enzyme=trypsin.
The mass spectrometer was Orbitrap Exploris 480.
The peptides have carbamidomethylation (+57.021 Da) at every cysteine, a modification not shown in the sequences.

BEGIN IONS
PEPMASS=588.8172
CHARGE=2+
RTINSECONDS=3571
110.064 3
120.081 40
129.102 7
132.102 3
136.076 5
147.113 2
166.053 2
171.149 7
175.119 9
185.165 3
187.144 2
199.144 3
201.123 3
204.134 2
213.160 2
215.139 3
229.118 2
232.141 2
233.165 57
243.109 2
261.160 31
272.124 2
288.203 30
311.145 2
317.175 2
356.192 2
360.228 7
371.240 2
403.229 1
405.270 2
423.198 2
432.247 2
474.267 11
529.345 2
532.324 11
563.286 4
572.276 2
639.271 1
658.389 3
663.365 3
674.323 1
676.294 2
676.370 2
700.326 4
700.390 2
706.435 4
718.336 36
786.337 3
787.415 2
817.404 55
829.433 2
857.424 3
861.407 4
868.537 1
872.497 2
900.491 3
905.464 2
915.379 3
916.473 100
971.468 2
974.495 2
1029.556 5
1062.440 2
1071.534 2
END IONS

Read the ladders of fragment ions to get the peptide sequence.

The precursor has m/z 588.8172 and charge 2+, which gives a neutral mass of 1175.620 Da.

From a start of water plus a proton (19.018), the y ions read from the C-terminal end:
y1 175.119: +156.101 = R
y2 288.203: +113.084 = L/I
y3 403.229: +115.026 = D
y4 474.267: +71.038 = A
y6 718.336: +244.069 = a gap, perhaps D + E, or M(+15.99) + P
y7 817.404: +99.068 = V
y8 916.473: +99.069 = V
y9 1029.556: +113.083 = L/I
Step from the last y ion to MH+: 147.07 = F

Series: b; read from: N-terminus; start: a proton (1.007):
b2 261.160: +260.153 = a gap, perhaps F + L/I
b3 360.228: +99.068 = V

From these steps alone: FLVV[244.069 Da]ADLR. L is written for L/I.

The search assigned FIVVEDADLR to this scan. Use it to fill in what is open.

244.069: ED, 244.070 by calculation
The peptide's calculated mass is 1175.619 Da.

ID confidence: 99%
Peak annotations:
imm F 120.081
VV-CO internal 171.149
y1 175.119
IV-CO internal 185.165
VV internal 199.144
VE-CO internal 201.123
IV internal 213.160
VE internal 229.118
a2 233.165
b2 261.160
y2 288.203
b3 360.228
y3 403.229
y4 474.267
y6-H2O 700.326
y6 718.336
y7 817.404
y8 916.473
y9 1029.556